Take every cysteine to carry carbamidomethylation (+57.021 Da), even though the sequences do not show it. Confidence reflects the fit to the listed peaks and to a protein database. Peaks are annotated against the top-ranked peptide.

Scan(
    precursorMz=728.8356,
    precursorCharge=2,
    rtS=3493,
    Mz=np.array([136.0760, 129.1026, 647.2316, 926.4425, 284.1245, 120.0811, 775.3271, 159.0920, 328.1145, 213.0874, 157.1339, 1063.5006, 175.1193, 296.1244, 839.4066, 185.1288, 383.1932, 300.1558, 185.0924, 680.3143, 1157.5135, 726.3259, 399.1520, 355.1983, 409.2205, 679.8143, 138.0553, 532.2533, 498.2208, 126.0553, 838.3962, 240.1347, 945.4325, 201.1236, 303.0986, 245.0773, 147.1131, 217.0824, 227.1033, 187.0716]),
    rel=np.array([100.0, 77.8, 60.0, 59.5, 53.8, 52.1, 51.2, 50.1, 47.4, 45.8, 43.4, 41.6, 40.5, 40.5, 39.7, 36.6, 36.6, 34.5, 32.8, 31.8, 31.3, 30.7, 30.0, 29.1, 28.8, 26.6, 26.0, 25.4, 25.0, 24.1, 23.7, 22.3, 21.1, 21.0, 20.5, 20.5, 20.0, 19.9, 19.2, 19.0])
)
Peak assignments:
  647.2316 y5
  775.3271 y6 +K
  945.4325 y8 +AV
  1157.5135 y10 +PD
  185.1288 b2 +IA
  300.1558 b3 +D
  157.1339 a2
  284.1245 int. ADP
  328.1145 int. DPD
  383.1932 int. PDAV
  399.1520 int. ADPD
  159.0920 Imm-W
Match: IADPDAVKPDDWD
Match probability: 85%
Elemental formula: C64H93N15O24; Monoisotopic mass: 1455.6518 Da; Precursor mass error: +3.3 ppm; Matched intensity: 34%; Bond coverage: 5 of 12; Neutral mass: 1455.657 Da; Stretches of unproven order: I1-A2, P4-D5, A6-V7, P9-D13

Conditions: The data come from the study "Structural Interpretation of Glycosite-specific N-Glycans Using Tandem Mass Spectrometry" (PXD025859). enzyme=trypsin. How were the spectra acquired? On Orbitrap Fusion Lumos, using HCD.